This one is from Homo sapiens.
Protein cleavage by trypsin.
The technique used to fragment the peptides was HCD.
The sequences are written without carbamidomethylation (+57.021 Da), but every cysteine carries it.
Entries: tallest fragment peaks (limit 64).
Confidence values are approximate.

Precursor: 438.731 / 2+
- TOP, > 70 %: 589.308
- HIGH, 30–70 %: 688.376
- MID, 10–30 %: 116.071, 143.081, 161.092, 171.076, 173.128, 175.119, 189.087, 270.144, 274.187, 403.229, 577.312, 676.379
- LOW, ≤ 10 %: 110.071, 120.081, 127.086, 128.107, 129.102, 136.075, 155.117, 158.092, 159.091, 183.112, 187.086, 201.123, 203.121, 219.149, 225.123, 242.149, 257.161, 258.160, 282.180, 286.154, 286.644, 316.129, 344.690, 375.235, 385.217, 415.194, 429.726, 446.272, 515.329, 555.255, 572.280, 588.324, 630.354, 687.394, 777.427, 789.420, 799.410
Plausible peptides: {"STVWQ(deam)VR": "confident"}
Mods: deamidation on Q5; Explained intensity: 73%; Backbone bonds with an ion: 6 of 6; Protein: Dynein axonemal assembly factor 10 (DNAAF10, Q96MX6); Taxon: Homo sapiens; Observed mass: 875.447 Da
Explained peaks:
y1-NH3: 158.092
W immonium: 159.091
a2: 161.092
b2-H2O: 171.076
int TV-CO: 173.128
y1: 175.119
int TV-H2O: 183.112
b2: 189.087
int TV: 201.123
y2-NH3: 257.161
int VW-CO: 258.160
b3-H2O: 270.144
y2: 274.187
int VW: 286.154
y4-NH3++: 286.644
int WQ(deam): 316.129
y5++: 344.690
y3-H2O: 385.217
y3: 403.229
int VWQ(deam): 415.194
precursor-H2O++: 429.726
y4-NH3: 572.280
y4: 589.308
y5: 688.376
y6: 789.420